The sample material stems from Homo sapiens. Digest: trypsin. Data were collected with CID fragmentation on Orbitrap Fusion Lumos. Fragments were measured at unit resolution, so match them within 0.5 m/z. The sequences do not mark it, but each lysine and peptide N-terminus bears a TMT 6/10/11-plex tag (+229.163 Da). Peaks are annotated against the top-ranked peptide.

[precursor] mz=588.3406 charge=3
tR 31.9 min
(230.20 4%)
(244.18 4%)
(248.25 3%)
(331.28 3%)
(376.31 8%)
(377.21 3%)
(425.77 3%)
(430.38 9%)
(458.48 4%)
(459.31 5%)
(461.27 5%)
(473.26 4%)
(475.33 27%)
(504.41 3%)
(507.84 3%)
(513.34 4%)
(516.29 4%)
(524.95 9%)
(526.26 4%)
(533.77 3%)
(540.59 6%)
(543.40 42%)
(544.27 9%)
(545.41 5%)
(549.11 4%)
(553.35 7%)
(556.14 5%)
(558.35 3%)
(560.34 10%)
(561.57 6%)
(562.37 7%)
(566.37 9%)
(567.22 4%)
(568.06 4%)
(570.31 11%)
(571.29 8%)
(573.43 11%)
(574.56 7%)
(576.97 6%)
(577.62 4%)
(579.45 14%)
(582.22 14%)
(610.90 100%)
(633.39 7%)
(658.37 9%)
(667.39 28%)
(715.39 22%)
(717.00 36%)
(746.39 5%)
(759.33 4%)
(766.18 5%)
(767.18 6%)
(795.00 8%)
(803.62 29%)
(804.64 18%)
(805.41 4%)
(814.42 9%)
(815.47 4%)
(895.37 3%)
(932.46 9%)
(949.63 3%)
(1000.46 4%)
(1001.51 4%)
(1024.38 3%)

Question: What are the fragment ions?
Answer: 430.38 y4; 543.40 y5; 658.37 y6; 715.39 y7; 814.42 y8; 1000.46 y10; 244.18 b2^2+; 949.63 b6; 475.33 b6^2+; 524.95 b7^2+; 553.35 b8^2+; 610.90 b9^2+; 667.39 b10^2+; 795.00 b13^2+; 633.39 b3-17; 746.39 b4-17; 932.46 b6-17; 459.31 a2; 717.00 y13^2+ or b11^2+; 544.27 y5 iso1; 815.47 y8 iso1

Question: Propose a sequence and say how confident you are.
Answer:
* TRYIGEVGDIVVGR, probability 99%

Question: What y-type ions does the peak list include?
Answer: y4, y5, y6, y7, y8 and y10.